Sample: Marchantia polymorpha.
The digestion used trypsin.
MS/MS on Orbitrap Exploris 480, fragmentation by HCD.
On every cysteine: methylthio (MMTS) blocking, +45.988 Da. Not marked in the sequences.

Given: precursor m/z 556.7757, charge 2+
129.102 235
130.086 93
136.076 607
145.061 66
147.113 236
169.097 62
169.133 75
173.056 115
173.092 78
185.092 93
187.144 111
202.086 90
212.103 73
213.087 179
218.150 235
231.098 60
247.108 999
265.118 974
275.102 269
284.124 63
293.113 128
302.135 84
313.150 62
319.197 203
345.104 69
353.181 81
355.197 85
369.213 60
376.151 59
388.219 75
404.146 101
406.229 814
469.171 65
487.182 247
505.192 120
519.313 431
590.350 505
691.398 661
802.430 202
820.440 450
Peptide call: EYETAISTAK (high)
Molecular formula: C48H77N11O19
Precursor mass error: -2.6 ppm
Intensity explained: 74%
Bond coverage: 8 of 9
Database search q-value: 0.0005
Observed mass: 1111.537 Da
Residues whose order the peaks leave open: E1-Y2
Fragment annotation: 147.113 (y1) | 218.150 (y2) | 319.197 (y3) | 406.229 (y4) | 519.313 (y5) | 590.350 (y6) | 691.398 (y7) | 820.440 (y8) | 293.113 (b2) | 129.102 (y1-H2O) | 130.086 (y1-NH3) | 388.219 (y4-H2O) | 802.430 (y8-H2O) | 275.102 (b2-H2O) | 404.146 (b3-H2O) | 505.192 (b4-H2O) | 265.118 (a2) | 173.092 (internal-TA) | 213.087 (internal-ET-H2O) | 231.098 (internal-ET) | 284.124 (internal-ETA-H2O) | 302.135 (internal-ETA) | 136.076 (imm Y)